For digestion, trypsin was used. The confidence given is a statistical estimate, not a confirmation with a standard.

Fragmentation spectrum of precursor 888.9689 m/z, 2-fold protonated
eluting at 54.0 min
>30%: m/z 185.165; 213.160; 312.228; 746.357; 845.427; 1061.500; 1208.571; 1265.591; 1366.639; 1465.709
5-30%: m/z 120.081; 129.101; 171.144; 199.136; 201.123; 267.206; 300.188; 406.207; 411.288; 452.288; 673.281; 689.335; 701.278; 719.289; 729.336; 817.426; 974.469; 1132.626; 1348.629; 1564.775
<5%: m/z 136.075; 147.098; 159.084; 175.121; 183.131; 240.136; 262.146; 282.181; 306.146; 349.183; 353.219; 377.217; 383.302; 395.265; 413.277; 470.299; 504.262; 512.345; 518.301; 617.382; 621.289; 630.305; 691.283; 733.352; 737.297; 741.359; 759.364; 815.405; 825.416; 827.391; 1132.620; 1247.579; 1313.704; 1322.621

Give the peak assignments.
{"175.121": "y1 +R", "349.183": "y3 +SS", "406.207": "y4 +G", "689.335": "y6 +PW", "746.357": "y7 +G", "845.427": "y8 +V", "974.469": "y9 +E", "1061.500": "y10 +S", "1208.571": "y11 +F", "1265.591": "y12 +G", "1366.639": "y13 +T", "1465.709": "y14 +V", "733.352": "y14²⁺", "1564.775": "y15 +V", "213.160": "b2 +VI", "312.228": "b3 +V", "512.345": "b5 +VT", "729.336": "y7-NH3", "1247.579": "y12-H2O", "1348.629": "y13-H2O", "185.165": "a2", "201.123": "internal VT", "306.146": "internal TGF", "413.277": "internal IVVT", "120.081": "Imm-F"}

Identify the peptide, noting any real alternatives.
VIVVTGFSEVGPWGSSR, probability 99%

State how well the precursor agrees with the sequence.
Calculation gives m/z 888.9676, hence an error of +1.5 ppm.